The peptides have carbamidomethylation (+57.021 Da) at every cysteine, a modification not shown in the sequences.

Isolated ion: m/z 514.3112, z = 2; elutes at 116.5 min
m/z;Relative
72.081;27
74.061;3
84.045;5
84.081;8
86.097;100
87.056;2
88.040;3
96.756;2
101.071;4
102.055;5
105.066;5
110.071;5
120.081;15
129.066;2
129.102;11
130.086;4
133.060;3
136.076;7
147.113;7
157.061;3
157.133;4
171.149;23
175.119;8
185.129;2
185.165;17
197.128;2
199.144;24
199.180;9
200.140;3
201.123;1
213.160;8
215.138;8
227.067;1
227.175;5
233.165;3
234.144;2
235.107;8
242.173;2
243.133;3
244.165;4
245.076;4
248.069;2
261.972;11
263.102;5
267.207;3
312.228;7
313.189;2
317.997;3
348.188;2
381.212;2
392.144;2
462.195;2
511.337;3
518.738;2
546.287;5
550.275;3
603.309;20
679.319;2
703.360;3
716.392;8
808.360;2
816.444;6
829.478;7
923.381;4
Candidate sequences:
1. VVLLGPTGSGK, 99%
Modifications: none
Chemical formula: C46H82N12O14
Calculated monoisotopic mass: 1026.6073 Da
Precursor error: +0.5 ppm
Matched intensity: 63%
Bond coverage: 6 of 10
Residues the ladder does not order: P6-T7, G8-G10
Interpreted peaks:
147.113: y1+
348.188: y4+
546.287: y6+
603.309: y7+
716.392: y8+
829.478: y9+
199.144: b2+
312.228: b3+
129.102: y1-H2O+
130.086: y1-NH3+
171.149: a2+
185.165: int(VL-CO)
199.180: int(LL-CO)
213.160: int(VL)
227.175: int(LL)
72.081: imm(V)
74.061: imm(T)
84.081: imm(K-NH3)
86.097: imm(L/I)
Probably co-isolated: IEDFIDEESCKR (3+, m/z 514.24): y1+ 175.119, b2+ 243.133, y4+ 550.275, y5+ 679.319, y6+ 808.360, y7+ 923.381

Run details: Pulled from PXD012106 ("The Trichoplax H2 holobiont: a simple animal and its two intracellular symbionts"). Species of origin: Trichoplax sp. H2. Recorded for this sample: material: whole animals. Enzyme used for proteolysis: trypsin. Acquisition details: instrument Q Exactive, fragmentation HCD.